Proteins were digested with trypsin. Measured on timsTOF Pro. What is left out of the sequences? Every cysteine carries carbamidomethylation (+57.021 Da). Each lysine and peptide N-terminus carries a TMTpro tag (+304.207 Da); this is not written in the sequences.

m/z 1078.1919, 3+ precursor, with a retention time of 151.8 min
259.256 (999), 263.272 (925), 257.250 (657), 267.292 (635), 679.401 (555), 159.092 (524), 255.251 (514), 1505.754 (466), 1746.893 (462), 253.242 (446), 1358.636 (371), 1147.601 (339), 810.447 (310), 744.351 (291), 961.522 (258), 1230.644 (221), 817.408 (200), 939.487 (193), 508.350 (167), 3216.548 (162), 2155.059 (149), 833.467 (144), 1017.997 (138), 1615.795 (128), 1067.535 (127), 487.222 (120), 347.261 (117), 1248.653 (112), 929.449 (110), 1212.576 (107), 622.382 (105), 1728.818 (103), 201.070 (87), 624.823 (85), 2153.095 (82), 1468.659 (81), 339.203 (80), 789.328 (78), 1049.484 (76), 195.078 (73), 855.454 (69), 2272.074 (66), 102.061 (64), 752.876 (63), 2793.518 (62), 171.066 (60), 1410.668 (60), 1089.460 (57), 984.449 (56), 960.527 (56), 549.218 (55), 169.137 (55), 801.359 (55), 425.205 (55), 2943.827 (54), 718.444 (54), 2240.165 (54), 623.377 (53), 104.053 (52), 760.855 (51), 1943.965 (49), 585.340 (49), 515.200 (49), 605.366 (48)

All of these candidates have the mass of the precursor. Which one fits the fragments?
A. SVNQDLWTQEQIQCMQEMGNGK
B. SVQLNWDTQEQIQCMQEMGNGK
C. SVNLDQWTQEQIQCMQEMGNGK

The answer is C, SVNLDQWTQEQIQCMQEMGNGK.

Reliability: 99%
Peak assignments: 104.053: immonium M; 159.092: immonium W; 508.350: y2; 605.366: b3; 622.382: y3; 679.401: y4; 718.444: b4; 810.447: y5; 833.467: b5; 939.487: y6; 961.522: b6; 984.449: y14-NH3²⁺; 1067.535: y7; 1147.601: b7; 1230.644: b8-H2O; 1248.653: b8; 1358.636: y9; 1468.659: y10-H2O; 1505.754: b10; 1615.795: b11-H2O; 1746.893: b12; 2272.074: y16